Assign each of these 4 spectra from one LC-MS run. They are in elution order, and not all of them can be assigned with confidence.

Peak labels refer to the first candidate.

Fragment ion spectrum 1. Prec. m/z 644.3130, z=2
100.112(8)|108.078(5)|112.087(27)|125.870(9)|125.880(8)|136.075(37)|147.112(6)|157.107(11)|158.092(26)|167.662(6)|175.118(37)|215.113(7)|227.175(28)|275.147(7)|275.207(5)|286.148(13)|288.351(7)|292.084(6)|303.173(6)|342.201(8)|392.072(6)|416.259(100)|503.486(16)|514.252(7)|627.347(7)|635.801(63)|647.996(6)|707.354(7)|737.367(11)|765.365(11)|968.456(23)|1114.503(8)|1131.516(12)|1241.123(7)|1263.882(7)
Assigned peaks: y1 +R at 175.118 | y8 at 968.456 | y9 +Y at 1131.516 | b6 at 765.365 | y1-H2O at 157.107 | y1-NH3 at 158.092 | y2-NH3 at 215.113 | y9-NH3 at 1114.503 | p-NH3++ at 635.801 | R-NH3 immonium at 112.087 | Y immonium at 136.075
Candidate peptides:
  RYGTC[+71.0371]IYQGR (prob. 0.35)

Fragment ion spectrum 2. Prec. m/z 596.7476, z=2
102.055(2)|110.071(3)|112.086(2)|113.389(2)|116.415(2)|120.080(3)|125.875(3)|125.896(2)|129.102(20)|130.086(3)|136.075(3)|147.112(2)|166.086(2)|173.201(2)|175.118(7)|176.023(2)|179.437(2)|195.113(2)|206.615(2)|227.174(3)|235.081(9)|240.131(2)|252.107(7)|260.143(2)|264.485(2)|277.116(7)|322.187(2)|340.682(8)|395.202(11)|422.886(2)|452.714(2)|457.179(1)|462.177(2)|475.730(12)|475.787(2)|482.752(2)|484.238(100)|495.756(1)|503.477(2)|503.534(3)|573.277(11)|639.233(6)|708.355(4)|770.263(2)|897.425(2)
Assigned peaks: y1 +F at 166.086 | b2 +NH at 252.107 | b5 +EEE at 639.233 | b6 +M at 770.263 | y2-H2O at 277.116 | b2-NH3 at 235.081 | E immonium at 102.055 | H immonium at 110.071 | F immonium at 120.080
Candidate peptides:
  NHEEEMKEF (prob. 0.60)

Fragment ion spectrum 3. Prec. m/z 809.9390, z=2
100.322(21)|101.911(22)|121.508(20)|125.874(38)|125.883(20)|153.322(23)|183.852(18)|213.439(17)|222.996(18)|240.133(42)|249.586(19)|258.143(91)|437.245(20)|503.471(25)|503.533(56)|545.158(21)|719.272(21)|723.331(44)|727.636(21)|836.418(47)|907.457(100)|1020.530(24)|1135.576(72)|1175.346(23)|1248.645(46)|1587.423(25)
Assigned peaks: y6 at 723.331 | y7 +L at 836.418 | y8 +A at 907.457 | y9 +I at 1020.530
Candidate peptides:
  LDLEKIALEYIVPC (prob. 0.35)

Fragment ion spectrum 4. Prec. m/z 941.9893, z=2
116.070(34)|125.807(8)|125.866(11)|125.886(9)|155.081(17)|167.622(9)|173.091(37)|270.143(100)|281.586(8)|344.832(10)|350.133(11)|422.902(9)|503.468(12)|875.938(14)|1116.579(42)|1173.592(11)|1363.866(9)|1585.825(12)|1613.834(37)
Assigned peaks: y1 +P at 116.070 | y2 +G at 173.091 | y3 +P at 270.143 | b9 at 1116.579 | b10 +G at 1173.592 | b14 at 1613.834 | y2-H2O at 155.081 | b16-NH3++ at 875.938
Candidate peptides:
  VALFRDWIDGVLNNPGP (prob. 0.90)

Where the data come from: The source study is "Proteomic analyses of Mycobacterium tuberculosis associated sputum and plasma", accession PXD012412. Species in the dataset: Mycobacterium tuberculosis and Homo sapiens. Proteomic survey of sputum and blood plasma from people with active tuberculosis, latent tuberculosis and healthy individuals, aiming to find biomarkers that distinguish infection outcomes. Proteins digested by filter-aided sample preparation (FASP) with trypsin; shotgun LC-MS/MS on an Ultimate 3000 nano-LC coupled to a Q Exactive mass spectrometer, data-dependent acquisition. Sample details: extract: FASP tryptic digest. Digestion protease: trypsin. MS/MS on Q Exactive, fragmentation by HCD.